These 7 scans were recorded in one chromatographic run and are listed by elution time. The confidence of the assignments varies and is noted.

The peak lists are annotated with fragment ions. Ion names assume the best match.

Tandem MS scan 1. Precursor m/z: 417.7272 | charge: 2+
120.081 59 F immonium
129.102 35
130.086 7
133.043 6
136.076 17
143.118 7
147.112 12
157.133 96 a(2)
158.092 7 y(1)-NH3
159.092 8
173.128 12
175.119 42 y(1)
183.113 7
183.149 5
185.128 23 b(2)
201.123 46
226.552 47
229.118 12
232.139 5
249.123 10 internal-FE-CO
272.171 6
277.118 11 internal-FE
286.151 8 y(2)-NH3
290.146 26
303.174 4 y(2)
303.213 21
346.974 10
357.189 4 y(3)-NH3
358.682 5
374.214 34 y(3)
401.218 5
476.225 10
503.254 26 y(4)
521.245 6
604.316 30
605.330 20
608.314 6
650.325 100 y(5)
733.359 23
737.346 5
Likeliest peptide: AIFEAQR (0.85)

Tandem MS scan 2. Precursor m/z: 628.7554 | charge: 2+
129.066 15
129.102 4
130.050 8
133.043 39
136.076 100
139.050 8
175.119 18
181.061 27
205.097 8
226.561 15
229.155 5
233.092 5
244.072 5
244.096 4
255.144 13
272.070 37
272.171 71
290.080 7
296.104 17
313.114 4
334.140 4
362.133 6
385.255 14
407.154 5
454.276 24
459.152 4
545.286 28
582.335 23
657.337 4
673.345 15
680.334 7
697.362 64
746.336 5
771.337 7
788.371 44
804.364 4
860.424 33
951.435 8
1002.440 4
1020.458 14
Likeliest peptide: no confident match

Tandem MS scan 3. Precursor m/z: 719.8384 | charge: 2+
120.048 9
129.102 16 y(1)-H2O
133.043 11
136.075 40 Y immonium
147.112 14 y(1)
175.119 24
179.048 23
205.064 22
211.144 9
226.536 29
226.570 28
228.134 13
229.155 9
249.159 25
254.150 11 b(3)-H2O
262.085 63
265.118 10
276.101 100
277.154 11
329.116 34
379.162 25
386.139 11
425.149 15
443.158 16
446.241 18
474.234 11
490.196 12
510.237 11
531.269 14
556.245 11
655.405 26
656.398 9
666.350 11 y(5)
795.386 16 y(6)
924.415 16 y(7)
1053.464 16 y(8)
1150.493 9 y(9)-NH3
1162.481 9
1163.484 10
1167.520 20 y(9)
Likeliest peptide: GTLNEEEQDYIK (0.99)

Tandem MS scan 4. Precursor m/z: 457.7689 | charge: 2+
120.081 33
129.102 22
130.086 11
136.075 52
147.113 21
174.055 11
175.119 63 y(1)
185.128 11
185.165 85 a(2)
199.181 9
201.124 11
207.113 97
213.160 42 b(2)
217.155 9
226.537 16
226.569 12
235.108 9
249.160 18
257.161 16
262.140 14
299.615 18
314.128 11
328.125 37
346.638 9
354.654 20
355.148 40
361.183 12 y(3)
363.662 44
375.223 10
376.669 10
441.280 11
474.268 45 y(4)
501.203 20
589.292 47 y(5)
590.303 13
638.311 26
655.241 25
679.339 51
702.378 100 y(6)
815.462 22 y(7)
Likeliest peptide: VLLDIADR (0.90); alternatively VLIDIADR (0.10)
Mass alone cannot separate the I and L versions.

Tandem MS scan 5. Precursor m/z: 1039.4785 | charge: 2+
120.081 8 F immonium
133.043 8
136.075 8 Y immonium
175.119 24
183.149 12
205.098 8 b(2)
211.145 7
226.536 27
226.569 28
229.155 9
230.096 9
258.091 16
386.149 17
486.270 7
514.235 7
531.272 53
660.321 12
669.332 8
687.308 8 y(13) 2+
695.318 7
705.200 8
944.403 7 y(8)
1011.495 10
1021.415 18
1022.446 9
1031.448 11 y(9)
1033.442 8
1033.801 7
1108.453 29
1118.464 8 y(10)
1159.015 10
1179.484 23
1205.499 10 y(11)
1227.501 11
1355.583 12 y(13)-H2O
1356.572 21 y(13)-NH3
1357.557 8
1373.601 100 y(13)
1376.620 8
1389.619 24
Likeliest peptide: GFIGGSSVPASSSSGNNYFDK (0.90)

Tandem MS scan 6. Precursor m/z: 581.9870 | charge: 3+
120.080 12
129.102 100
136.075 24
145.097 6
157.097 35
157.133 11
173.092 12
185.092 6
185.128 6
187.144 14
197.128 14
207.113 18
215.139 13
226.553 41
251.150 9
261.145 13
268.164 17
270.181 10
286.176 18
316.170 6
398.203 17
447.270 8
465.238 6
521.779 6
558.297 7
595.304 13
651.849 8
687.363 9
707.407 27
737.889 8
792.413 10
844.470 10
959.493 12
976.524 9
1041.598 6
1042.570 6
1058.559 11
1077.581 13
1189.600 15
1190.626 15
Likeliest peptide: not identified

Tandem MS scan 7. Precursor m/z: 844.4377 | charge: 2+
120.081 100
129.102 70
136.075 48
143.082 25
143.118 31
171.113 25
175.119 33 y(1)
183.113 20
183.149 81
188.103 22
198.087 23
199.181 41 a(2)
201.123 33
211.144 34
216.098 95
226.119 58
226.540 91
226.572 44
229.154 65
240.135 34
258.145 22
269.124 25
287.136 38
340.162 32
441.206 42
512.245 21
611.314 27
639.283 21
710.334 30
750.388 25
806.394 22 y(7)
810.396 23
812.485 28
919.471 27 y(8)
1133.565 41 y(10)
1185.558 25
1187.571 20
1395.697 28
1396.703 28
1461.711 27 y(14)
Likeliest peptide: LLGDGVDVLLEMSGNR (0.85)

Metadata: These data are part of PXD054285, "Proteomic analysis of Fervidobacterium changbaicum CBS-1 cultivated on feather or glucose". Sample source (organism): Fervidobacterium changbaicum. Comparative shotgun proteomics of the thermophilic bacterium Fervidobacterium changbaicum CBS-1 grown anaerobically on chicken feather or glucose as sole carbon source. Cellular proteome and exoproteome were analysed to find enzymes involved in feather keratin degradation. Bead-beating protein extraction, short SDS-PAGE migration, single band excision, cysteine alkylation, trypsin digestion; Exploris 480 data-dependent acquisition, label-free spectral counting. Recorded for this sample: strain: CBS-1; genome: CP026721. For digestion, trypsin was used. Spectrometer: Orbitrap Exploris 480.